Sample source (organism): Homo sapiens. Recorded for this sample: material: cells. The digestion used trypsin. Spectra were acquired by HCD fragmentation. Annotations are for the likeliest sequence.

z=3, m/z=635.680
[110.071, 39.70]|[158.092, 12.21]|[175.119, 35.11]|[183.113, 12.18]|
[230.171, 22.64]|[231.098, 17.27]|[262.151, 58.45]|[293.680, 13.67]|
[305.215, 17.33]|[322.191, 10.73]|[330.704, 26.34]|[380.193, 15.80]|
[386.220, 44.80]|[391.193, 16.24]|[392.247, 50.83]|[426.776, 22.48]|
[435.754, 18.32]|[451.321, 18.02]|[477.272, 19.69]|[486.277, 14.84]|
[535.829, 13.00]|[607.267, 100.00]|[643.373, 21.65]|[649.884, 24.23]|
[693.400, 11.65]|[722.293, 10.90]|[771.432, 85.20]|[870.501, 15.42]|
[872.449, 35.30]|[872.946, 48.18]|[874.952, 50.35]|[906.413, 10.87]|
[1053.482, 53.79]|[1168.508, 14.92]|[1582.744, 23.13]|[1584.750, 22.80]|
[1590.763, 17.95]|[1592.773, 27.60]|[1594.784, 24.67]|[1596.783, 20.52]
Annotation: 175.12 -> y1, 262.15 -> y2, 391.19 -> y3, 607.27 -> y5, 722.29 -> y6, 906.41 -> y8, 1053.48 -> y9, 1168.51 -> y10, 426.78 -> b2 2+, 535.83 -> b4 2+, 649.88 -> b6 2+, 693.40 -> b7 2+, 158.09 -> y1-NH3, 305.22 -> intact tag
Candidate sequences:
1) [TMTpro]-K[TMTpro]DFALDSEESR | confident
Modifications: a TMTpro tag on the N-terminus and a TMTpro tag on K1
Molecular formula: C70[13C]14H135N17[15N]4O28
Share of listed intensity explained: 36%
Bonds covered: 10 of 10
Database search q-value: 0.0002
From protein: CCR4-NOT transcription complex subunit 1 (CNOT1, A5YKK6)
Protein positions: 1426-1436
Neutral mass: 1904.018 Da